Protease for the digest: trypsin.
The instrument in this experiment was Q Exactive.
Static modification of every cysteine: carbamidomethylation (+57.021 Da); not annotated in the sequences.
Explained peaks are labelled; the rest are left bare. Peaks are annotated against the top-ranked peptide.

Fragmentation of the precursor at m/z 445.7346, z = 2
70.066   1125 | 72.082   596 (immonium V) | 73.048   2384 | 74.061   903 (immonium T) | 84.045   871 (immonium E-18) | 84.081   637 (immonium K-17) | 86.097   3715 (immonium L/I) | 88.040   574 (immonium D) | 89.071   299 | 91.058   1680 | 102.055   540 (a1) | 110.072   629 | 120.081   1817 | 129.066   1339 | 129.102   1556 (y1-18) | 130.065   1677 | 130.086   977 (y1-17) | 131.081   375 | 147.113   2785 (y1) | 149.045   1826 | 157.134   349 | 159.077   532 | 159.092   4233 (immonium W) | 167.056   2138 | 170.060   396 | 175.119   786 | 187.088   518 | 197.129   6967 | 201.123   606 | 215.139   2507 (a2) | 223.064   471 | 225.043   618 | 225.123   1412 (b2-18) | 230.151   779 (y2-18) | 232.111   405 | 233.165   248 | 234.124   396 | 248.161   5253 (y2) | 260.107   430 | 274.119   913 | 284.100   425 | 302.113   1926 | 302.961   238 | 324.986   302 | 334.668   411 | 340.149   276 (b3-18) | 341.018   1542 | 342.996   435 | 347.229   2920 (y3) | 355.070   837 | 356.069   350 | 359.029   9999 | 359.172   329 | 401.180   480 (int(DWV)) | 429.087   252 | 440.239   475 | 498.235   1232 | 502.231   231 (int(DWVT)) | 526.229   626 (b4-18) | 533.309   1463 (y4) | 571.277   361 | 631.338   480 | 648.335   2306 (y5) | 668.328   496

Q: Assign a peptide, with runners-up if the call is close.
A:
* EIDWVTK, secure, 99%
Probable co-eluting peptide: CVVPTLPMGAHR (3+), giving y1 175.119, b2 260.107, b3 359.172, y4 440.239, y5 571.277, y6 668.328